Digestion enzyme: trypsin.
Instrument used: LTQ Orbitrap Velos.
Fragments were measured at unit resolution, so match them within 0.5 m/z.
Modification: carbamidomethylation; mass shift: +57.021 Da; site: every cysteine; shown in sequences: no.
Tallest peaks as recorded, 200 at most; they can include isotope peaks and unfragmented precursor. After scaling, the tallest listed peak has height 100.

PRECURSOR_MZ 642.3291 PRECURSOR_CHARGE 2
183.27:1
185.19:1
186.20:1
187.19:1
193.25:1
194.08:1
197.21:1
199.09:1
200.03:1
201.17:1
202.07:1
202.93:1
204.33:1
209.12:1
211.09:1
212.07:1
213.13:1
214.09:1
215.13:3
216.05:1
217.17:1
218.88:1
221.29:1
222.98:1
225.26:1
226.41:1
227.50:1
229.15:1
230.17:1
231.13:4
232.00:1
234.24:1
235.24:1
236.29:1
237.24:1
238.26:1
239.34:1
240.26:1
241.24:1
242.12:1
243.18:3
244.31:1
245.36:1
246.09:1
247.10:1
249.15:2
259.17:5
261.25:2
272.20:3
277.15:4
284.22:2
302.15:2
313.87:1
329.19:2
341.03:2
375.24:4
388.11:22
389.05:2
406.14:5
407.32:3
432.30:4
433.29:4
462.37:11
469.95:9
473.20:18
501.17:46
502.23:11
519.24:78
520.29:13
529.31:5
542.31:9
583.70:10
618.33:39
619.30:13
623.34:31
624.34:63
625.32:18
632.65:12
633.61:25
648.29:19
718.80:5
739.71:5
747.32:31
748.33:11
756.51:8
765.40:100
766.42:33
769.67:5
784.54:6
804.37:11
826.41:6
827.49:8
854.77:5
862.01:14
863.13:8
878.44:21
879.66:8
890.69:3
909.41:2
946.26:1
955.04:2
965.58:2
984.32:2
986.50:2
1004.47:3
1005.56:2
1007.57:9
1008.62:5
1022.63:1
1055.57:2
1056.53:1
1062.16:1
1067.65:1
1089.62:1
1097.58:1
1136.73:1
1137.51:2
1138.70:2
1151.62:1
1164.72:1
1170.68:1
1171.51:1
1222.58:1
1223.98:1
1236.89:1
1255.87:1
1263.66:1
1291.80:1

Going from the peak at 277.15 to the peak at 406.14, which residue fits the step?
Measured gap 128.99 versus residue mass 129.04: a match to glutamate (E).

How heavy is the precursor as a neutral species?
Evaluating 2 × (m/z − 1.00728) gives 1282.644 Da.

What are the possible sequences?
EFEIFVGSLDK
P(correct): 99%

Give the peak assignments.
a2 (249.15) | b2-H2O (259.17) | b2 (277.15) | y3 (375.24) | b3-H2O (388.11) | b3-H2O M+1 (389.05) | b3 (406.14) | y4 (462.37) | b4-H2O (501.17) | y5 or b4 (519.24) | y6 (618.33) | y6 M+1 (619.30) | prec-H2O²⁺ (633.61) | b5-H2O (648.29) | b6-H2O (747.32) | y7 (765.40) | y7 M+1 (766.42) | b7-H2O (804.37) | y8 (878.44) | b8 (909.41) | b9-H2O (1004.47) | b9-H2O M+1 (1005.56) | y9 (1007.57) | y9 M+1 (1008.62) | b10 (1137.51)